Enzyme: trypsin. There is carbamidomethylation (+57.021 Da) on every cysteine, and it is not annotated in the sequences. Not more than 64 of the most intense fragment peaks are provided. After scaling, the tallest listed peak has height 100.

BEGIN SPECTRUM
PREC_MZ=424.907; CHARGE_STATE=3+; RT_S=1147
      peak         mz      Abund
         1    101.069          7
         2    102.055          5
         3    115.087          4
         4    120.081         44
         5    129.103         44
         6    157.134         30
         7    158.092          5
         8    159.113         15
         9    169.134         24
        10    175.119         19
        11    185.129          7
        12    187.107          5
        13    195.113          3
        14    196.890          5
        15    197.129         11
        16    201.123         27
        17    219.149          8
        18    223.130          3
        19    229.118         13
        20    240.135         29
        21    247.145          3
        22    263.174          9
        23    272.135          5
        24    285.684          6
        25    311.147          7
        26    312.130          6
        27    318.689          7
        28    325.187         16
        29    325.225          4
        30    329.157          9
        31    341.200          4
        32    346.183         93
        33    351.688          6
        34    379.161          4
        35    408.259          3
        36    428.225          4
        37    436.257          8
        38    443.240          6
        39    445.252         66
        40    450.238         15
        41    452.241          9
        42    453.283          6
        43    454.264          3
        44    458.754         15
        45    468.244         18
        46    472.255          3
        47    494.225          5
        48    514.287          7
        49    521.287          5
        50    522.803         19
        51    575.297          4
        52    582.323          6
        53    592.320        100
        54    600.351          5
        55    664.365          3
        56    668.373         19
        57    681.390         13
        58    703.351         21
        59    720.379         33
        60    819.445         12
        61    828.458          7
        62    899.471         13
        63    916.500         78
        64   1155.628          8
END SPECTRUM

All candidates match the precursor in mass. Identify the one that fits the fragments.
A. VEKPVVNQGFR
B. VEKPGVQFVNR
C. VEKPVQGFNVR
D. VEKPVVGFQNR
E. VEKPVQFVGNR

Pick E, VEKPVQFVGNR.

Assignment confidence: confident, 99%
Assignments:
175.119	y1
346.183	y3
445.252	y4
223.130	y4²⁺
592.320	y5
720.379	y6
819.445	y7
916.500	y8
458.754	y8²⁺
522.803	y9²⁺
229.118	b2
454.264	b4
681.390	b6
341.200	b6²⁺
828.458	b7
158.092	y1-NH3
272.135	y2-NH3
329.157	y3-NH3
428.225	y4-NH3
575.297	y5-NH3
703.351	y6-NH3
899.471	y8-NH3
450.238	y8-NH3²⁺
514.287	y9-NH3²⁺
1155.628	y10-H2O
436.257	b4-H2O
664.365	b6-NH3
201.123	a2
169.134	internal PV-CO
197.129	internal PV
219.149	internal FV-CO
247.145	internal FV
325.187	internal PVQ
325.225	internal KPV
453.283	internal KPVQ
472.255	internal PVQF
102.055	E immonium
120.081	F immonium